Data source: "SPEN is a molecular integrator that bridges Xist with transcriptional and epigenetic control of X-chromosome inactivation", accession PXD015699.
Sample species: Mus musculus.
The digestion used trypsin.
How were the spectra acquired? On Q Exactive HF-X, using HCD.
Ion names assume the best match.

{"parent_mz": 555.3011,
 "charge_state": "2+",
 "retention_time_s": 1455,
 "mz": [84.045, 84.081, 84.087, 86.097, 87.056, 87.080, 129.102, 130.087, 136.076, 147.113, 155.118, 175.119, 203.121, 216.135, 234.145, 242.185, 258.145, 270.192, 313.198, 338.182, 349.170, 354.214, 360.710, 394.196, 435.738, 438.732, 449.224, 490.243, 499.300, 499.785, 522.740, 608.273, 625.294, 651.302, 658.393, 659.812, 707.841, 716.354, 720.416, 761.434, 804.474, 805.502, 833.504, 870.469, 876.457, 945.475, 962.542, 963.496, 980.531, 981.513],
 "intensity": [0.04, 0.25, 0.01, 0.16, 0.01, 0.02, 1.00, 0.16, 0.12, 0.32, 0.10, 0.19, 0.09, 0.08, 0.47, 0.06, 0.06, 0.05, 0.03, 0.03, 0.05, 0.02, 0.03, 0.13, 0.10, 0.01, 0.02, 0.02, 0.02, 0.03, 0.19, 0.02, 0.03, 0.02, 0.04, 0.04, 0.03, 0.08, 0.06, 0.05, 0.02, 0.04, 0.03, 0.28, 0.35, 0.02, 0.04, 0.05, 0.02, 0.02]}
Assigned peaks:
147.113,y1
234.145,y2
349.170,y3
313.198,b3
499.300,b5
761.434,b7
876.457,b8
438.732,b8^2+
963.496,b9
130.087,y1-NH3
216.135,y2-H2O
945.475,b9-H2O
129.102,a2
84.081,immonium K-NH3
136.076,immonium Y
Plausible peptides:
* VGRVSVYDSK 0.99
Mods: none; Molecular formula: C48H80N14O16; Intensity explained: 58%; Protein: Double-stranded RNA-specific adenosine deaminase (Adar, Q99MU3); Protein positions: 1055-1064; Taxon: Mus musculus; Observed mass: 1108.588 Da; Residues the ladder does not order: V1-R3, V4-S5, V6-Y7